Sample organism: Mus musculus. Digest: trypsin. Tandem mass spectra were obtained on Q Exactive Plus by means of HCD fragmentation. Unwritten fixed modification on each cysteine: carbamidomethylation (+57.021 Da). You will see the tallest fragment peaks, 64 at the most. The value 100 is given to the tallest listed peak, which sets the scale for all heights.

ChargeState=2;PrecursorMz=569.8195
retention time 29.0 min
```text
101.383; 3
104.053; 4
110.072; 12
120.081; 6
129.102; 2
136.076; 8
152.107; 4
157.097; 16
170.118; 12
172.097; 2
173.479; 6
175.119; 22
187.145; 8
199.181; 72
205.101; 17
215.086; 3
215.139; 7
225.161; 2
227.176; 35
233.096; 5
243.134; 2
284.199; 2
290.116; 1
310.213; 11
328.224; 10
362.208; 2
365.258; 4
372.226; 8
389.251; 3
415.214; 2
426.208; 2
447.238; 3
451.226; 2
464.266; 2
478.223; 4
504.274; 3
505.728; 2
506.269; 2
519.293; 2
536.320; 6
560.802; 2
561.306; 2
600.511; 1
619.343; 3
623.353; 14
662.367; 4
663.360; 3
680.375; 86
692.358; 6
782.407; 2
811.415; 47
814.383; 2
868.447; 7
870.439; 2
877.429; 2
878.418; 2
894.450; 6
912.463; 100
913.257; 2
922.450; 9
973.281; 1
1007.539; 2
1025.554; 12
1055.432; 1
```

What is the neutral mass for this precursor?
Using (m/z − 1.00728) × 2, the mass is 1137.624 Da.

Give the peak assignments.
104.05  Imm-M
120.08  Imm-F
175.12  y1
187.15  int. LT-CO
199.18  a2
205.10  int. TM-CO
215.09  int. TM-H2O
215.14  int. LT
227.18  b2
233.10  int. TM
290.12  int. TMG
310.21  b3-H2O
328.22  b3
362.21  int. FK[hydroxyisobutyryl]
372.23  y2-NH3
389.25  y2
504.27  y8-H2O^2
519.29  y3-NH3
536.32  y3
561.31  precursor-NH3^2
623.35  y4
662.37  y5-H2O
680.38  y5
811.42  y6
894.45  y7-H2O
912.46  y7
1007.54  y8-H2O
1025.55  y8

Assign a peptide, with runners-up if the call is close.
LLTMGSFK[hydroxyisobutyryl]R
How sure: 0.90

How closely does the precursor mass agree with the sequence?
The m/z should be 569.8181 in theory, so the error is +2.5 ppm.

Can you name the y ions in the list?
y1, y2, y3, y4, y5, y6, y7 and y8.

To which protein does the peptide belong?
Voltage-dependent calcium channel subunit alpha-2/delta-3 (Cacna2d3, Q9Z1L5), residues 889 to 897.